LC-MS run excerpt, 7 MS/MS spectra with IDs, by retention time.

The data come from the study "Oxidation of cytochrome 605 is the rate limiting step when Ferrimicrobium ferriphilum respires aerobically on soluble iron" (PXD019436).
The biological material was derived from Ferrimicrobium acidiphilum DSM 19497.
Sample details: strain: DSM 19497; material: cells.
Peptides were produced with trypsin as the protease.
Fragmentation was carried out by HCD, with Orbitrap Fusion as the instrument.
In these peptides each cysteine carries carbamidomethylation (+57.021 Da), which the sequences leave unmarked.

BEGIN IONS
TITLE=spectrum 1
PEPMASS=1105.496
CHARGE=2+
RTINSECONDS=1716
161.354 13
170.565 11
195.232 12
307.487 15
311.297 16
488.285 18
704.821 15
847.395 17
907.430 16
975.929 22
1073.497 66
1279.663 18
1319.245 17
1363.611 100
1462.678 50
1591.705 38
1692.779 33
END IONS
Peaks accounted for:
488.285: y4
1363.611: y12
1462.678: y13 +V
1591.705: y14 +E
1692.779: y15 +T
847.395: b8
1073.497: prec-64^2
Top candidate: LM[Oxidation]EGATEVSCSEFGHAIAER, highly likely

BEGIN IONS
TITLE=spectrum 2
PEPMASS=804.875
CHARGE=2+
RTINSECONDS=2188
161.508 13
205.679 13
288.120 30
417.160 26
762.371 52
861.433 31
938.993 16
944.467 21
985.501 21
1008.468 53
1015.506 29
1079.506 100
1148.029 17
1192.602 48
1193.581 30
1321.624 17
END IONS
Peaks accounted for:
762.371: y6
861.433: y7 +V
1008.468: y8 +M[Oxidation]
1079.506: y9 +A
1192.602: y10 +L
1321.624: y11 +E
288.120: b3 +TDA
417.160: b4 +E
944.467: y8-64
1015.506: y9-64
Top candidate: TDAELAM[Oxidation]VTEELDR, highly likely

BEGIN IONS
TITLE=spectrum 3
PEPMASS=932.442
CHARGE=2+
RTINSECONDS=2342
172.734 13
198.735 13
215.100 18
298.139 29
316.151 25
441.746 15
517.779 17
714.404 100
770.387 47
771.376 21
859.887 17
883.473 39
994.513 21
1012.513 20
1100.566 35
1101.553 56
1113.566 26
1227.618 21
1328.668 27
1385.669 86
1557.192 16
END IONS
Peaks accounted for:
770.387: y6
883.473: y7 +L
1012.513: y8 +E
1113.566: y9 +T
1227.618: y10 +N
1328.668: y11 +T
1385.669: y12 +G
215.100: b2 +DV
316.151: b3 +T
994.513: y8-18
298.139: b3-18
Top candidate: DVTYGTNTELGFDYLR, almost certain

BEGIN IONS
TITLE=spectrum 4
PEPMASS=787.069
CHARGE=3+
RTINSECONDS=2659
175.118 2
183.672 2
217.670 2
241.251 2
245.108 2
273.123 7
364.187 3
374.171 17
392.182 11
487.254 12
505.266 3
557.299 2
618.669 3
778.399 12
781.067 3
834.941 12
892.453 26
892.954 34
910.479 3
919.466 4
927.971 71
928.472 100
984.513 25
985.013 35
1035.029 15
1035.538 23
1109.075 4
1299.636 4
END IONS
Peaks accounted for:
175.118: y1 +R
778.399: y12^2
834.941: y13^2 +L
892.453: y14^2 +D
927.971: y15^2 +A
984.513: y16^2 +I
1035.029: y17^2 +T
392.182: b3 +[Acetyl]-TFT
505.266: b4 +I
919.466: y15-17^2
273.123: b2-18
374.171: b3-18
487.254: b4-18
364.187: a3
781.067: prec-18^3
892.954: y14^2 iso1
928.472: y15^2 iso1
985.013: y16^2 iso1
1035.538: y17^2 iso1
Top candidate: [Acetyl]-TFTIADLTRPEFEELIHER, highly likely

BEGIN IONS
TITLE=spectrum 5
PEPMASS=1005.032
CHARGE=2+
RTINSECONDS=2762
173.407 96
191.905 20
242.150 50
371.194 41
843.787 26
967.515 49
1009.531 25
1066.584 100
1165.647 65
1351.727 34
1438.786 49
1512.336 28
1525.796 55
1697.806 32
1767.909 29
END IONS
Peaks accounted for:
967.515: y9
1066.584: y10 +V
1165.647: y11 +V
1351.727: y12 +W
1525.796: y14 +SS
1767.909: y16 +EL
242.150: b2 +LQ
371.194: b3 +E
Top candidate: LQELSSWVVSDYLLASAK, highly likely

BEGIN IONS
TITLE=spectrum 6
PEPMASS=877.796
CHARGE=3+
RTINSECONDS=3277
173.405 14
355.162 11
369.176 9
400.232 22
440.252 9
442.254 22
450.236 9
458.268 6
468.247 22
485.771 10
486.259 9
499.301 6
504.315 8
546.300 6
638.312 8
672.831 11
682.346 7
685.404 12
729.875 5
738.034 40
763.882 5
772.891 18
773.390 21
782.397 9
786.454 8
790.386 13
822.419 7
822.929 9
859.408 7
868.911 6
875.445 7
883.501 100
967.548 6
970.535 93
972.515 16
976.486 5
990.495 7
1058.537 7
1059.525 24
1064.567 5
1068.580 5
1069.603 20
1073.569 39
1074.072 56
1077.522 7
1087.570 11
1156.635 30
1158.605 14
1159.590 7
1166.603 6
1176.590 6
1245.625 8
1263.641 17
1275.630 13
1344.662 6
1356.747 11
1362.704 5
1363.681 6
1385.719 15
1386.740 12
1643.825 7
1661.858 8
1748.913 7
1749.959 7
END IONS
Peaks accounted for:
400.232: y4
499.301: y5 +V
685.404: y7 +SV
786.454: y8 +T
883.501: y9 +P
442.254: y9^2
970.535: y10 +S
485.771: y10^2
1069.603: y11 +V
1156.635: y12 +S
1356.747: y14 +SL
1073.569: y23^2
486.259: b5
1275.630: b14
1661.858: b18
1749.959: y19-18
972.515: y21-18^2
1064.567: y23-18^2
369.176: b4-18
468.247: b5-18
1344.662: b15-18
672.831: b15-18^2
772.891: b17-18^2
1643.825: b18-18
822.419: b18-18^2
773.390: b17-18^2 iso1
1074.072: y23^2 iso1
Top candidate: EGISVPSGHSGPAVSLSVSPTSVVPGAR, highly likely

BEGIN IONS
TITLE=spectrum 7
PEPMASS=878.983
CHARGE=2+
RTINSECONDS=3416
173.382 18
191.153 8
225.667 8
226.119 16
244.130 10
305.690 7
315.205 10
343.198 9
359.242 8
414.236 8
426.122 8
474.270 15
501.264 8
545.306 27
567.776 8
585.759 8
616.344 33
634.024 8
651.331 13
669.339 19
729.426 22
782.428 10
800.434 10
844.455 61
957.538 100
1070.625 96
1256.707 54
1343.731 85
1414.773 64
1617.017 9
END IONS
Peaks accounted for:
359.242: y3 +ALR
474.270: y4 +D
545.306: y5 +A
616.344: y6 +A
729.426: y7 +L
844.455: y8 +D
957.538: y9 +L
1070.625: y10 +L
1256.707: y11 +W
1343.731: y12 +S
1414.773: y13 +A
244.130: b3 +GSV
343.198: b4 +V
414.236: b5 +A
501.264: b6 +S
800.434: b8 +WL
226.119: b3-18
669.339: b7-18
782.428: b8-18
315.205: a4
Top candidate: GSVVASWLLDLAADALR, almost certain